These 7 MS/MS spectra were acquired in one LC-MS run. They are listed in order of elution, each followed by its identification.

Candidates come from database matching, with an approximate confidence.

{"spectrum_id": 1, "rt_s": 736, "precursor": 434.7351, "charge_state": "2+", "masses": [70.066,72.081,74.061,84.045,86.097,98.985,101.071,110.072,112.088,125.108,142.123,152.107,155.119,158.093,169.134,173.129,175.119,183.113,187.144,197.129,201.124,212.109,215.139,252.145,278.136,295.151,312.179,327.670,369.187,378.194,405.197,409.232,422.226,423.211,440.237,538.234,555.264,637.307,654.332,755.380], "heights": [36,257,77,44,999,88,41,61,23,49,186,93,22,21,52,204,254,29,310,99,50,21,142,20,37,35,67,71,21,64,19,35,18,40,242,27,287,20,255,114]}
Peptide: LTVDQHR
Probability correct: 99%
Identified fragments:
immonium L/I	86.097
a2	187.144
y4	555.264
immonium V	72.081
y5	654.332
y1	175.119
y3	440.237
int(TV-CO)	173.129
b2	215.139
y6	755.380
b2-H2O	197.129
immonium T	74.061
y5 2+	327.670
y2	312.179
y6 2+	378.194
immonium H	110.072
int(TV)	201.124
immonium Q-NH3	84.045
immonium Q	101.071
y3-NH3	423.211
y4 2+	278.136
y2-NH3	295.151
int(TV-H2O)	183.113
y4-NH3	538.234
immonium R-NH3	112.088
y1-NH3	158.093
y6-H2O 2+	369.187
y5-NH3	637.307
y3-H2O	422.226

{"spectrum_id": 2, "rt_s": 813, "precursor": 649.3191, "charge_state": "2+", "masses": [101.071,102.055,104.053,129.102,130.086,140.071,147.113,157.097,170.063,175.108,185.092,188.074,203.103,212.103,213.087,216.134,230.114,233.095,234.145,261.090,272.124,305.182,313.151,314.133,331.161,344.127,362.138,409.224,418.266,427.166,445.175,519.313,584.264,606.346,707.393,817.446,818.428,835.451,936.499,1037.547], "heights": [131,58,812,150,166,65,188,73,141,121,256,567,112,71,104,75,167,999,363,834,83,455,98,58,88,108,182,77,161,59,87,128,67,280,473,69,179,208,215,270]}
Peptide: METTQTSTIASK
Probability correct: 99%
Identified fragments:
a2	233.095
b2	261.090
immonium M	104.053
y7	707.393
y3	305.182
y2	234.145
y6	606.346
y10	1037.547
int(TT-H2O)	185.092
y9	936.499
y8	835.451
y1	147.113
b3	362.138
y8-NH3	818.428
int(TQ)	230.114
y1-NH3	130.086
y4	418.266
y1-H2O	129.102
immonium Q	101.071
y5	519.313
int(TT-CO)	175.108
int(TT)	203.103
b3-H2O	344.127
int(TTQ-H2O)	313.151
int(TTQ)	331.161
b4-H2O	445.175
y8-H2O 2+	409.224
y2-H2O	216.134
int(TQ-H2O)	212.103
y8-H2O	817.446
immonium E	102.055

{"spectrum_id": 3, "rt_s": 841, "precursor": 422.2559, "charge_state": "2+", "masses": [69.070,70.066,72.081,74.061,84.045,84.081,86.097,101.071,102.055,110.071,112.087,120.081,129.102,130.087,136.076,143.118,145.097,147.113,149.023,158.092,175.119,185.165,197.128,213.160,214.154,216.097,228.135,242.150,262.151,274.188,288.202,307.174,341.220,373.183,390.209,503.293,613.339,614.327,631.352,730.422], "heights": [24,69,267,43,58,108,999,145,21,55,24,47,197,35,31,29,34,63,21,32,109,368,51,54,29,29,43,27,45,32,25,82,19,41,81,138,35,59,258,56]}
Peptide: IVQIQSR
Probability correct: 99%
Identified fragments:
immonium L/I	86.097
a2	185.165
immonium V	72.081
y5	631.352
immonium Q	101.071
y4	503.293
y1	175.119
y5-H2O 2+	307.174
y3	390.209
y5-NH3	614.327
immonium Q-NH3	84.045
y6	730.422
b2	213.160
y2	262.151
int(VQ)	228.135
y3-NH3	373.183
y5-H2O	613.339
y1-NH3	158.092
int(QI-CO)	214.154
int(QS)	216.097
int(QI)	242.150
immonium R-NH3	112.087
b3	341.220

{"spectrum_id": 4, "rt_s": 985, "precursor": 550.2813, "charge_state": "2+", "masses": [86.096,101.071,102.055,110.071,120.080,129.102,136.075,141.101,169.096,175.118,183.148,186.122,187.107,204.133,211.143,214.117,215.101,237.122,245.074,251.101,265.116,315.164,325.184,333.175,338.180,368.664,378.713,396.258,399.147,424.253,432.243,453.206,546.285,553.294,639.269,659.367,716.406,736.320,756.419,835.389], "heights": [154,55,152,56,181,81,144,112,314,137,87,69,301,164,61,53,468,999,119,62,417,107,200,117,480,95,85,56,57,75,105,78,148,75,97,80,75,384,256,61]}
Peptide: VDEPLNVEGK
Probability correct: 90%
Identified fragments:
b2	215.101
a2	187.107
y7	756.419
int(PLN)	325.184
y2	204.133
immonium L/I	86.096
immonium E	102.055
y5	546.285
y3	333.175
y3-H2O	315.164
y4	432.243
y7 2+	378.713
y1-H2O	129.102
y6	659.367
int(PLNVE)	553.294
int(PLNV)	424.253
y2-H2O	186.122
Probably co-isolated: TYVPADDYR (2+, m/z 550.26): y1 175.118, b2 265.116, y2 338.180, y3 453.206, y5 639.269, y6 736.320, y7 835.389

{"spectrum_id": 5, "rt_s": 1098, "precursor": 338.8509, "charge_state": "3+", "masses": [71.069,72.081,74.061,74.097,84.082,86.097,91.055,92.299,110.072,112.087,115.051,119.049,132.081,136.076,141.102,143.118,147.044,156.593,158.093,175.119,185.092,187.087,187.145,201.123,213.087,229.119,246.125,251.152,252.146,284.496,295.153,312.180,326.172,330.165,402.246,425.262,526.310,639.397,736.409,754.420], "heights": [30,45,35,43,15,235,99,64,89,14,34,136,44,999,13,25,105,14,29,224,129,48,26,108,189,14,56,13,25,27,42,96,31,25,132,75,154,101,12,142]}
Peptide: YPDLTLHR
Probability correct: 99%
Identified fragments:
immonium Y	136.076
immonium L/I	86.097
y1	175.119
int(PD)	213.087
y4	526.310
y6	754.420
int(PD-CO)	185.092
int(DL-CO)	201.123
y5	639.397
y2	312.180
immonium H	110.072
y3	425.262
y2-NH3	295.153
immonium T	74.061
int(PDL)	326.172
y1-NH3	158.093
y7 3+	284.496
int(DLT)	330.165
y6 3+	252.146
int(DL)	229.119
y2 2+	156.593
immonium R-NH3	112.087
int(LH)	251.152
y6-H2O	736.409

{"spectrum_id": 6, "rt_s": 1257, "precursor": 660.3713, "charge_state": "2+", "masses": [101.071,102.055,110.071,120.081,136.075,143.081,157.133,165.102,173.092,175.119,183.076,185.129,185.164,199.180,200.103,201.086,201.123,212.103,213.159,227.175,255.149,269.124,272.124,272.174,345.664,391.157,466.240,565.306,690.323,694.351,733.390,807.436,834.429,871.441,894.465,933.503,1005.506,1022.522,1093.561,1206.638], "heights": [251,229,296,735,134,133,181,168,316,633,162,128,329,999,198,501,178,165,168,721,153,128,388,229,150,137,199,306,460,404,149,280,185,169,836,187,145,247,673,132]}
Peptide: ILAQSIEVYQR
Probability correct: 99%
Identified fragments:
a2	199.180
y7	894.465
b2	227.175
y9	1093.561
y1	175.119
y5	694.351
y4	565.306
y6	807.436
immonium Q	101.071
y8	1022.522
immonium E	102.055
y3	466.240
int(AQ)	200.103
int(LA-CO)	157.133
int(SI)	201.123
y8-NH3	1005.506
immonium Y	136.075
y10	1206.638
int(LA)	185.129

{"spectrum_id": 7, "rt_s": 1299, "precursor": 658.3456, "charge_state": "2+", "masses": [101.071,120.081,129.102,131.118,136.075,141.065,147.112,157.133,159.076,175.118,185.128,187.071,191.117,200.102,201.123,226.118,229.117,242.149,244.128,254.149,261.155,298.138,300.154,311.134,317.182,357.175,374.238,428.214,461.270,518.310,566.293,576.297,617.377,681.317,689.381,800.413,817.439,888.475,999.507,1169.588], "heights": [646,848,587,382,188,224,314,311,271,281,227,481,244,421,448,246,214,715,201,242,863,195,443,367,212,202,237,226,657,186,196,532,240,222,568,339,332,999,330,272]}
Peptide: ADLQAQLDSLNK
Probability correct: 99%
Identified fragments:
y8	888.475
y2	261.155
int(LQ)	242.149
y4	461.270
immonium Q	101.071
y1-H2O	129.102
y6	689.381
y5	576.297
b2	187.071
int(SL)	201.123
b3	300.154
int(QA)	200.102
y7-NH3	800.413
y7	817.439
y9-NH3	999.507
y1	147.112
a2	159.076
y3	374.238
b4	428.214
int(DL)	229.117
int(DLQ)	357.175
y2-NH3	244.128

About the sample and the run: Three runs acquired in data-dependent mode are present. enzyme=trypsin. Fragmented using HCD.